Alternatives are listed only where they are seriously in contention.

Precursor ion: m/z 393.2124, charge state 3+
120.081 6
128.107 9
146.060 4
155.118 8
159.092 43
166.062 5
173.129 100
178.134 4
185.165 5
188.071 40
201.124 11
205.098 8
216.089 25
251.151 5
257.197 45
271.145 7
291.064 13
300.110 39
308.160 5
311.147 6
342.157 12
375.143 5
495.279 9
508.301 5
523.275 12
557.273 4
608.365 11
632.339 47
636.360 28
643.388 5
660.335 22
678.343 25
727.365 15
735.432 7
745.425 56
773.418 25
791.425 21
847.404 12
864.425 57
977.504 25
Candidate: TVIHRTQHW (99%)
Chemical formula: C53H80N18O13 | Calculated monoisotopic mass: 1176.6152 Da | Error: +0.1 ppm | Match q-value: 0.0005 | Organism: Homo sapiens | Precursor neutral mass: 1176.615 Da | Residues whose order the peaks leave open: T1-V2, R5-Q7
Annotated peaks:
  205.098 y1
  342.157 y2
  727.365 y5
  864.425 y6
  977.504 y7
  201.124 b2
  847.404 y6-NH3
  173.129 a2
  508.301 int IHRT
  523.275 int HRTQ
  159.092 imm. W

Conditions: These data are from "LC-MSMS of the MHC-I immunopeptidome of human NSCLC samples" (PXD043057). The sample was prepared from Homo sapiens. Experimental condition: material: lung tumor tissue; clinical group: non-small cell lung carcinoma; extract: MHC class I immunoprecipitation (W6/32), eluted peptides. Data were acquired on peptides that had not been treated with a protease. Data were collected on orbitrap.